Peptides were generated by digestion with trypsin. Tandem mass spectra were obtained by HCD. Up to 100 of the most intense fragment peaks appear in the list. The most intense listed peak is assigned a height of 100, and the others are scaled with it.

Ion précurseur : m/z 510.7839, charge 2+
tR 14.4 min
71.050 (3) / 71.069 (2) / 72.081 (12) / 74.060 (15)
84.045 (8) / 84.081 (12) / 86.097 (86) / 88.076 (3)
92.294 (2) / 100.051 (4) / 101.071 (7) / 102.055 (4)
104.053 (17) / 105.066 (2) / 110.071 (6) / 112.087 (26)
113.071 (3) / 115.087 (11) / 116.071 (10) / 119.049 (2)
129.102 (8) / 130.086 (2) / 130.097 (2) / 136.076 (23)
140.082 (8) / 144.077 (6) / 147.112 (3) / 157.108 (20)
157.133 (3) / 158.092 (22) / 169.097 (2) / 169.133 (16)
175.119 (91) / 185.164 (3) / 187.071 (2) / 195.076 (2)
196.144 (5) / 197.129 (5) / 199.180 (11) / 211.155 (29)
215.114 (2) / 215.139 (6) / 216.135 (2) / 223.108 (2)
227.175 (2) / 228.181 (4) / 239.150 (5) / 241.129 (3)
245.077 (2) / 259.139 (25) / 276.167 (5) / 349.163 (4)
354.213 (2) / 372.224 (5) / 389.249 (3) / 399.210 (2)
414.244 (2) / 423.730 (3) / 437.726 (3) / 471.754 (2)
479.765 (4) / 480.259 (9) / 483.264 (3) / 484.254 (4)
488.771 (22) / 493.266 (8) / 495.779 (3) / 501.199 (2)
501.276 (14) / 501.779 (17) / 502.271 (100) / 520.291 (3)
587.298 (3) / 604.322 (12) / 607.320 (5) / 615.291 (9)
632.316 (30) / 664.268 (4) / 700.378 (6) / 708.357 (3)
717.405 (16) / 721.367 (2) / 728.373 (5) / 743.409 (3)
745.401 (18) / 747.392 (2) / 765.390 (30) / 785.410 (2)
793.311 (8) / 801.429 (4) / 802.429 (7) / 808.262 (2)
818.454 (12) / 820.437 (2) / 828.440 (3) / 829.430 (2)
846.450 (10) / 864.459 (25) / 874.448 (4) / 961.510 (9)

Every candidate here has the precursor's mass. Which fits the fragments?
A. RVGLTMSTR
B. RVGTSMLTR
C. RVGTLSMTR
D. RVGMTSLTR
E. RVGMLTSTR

B (RVGTSMLTR). Matched b and y ion counts: 8 for A, 13 for B, 10 for C, 10 for D and 8 for E.

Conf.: very high
Peak identities:
  72.081 immonium V
  74.060 immonium T
  86.097 immonium L/I
  104.053 immonium M
  112.087 immonium R-NH3
  157.108 y1-H2O
  158.092 y1-NH3
  175.119 y1
  197.129 int(LT-H2O)
  215.139 int(LT)
  228.181 a2
  239.150 b2-NH3
  259.139 y2-NH3
  276.167 y2
  372.224 y3-NH3
  389.249 y3
  414.244 b4
  423.730 b8 2+
  483.264 b5-H2O
  484.254 b5-NH3
  501.276 b5
  501.779 p-H2O 2+
  502.271 p-NH3 2+
  520.291 y4
  604.322 a6
  607.320 y5
  615.291 b6-NH3
  632.316 b6
  717.405 a7
  728.373 b7-NH3
  745.401 b7
  765.390 y7
  818.454 a8
  828.440 b8-H2O
  829.430 b8-NH3
  846.450 b8
  864.459 y8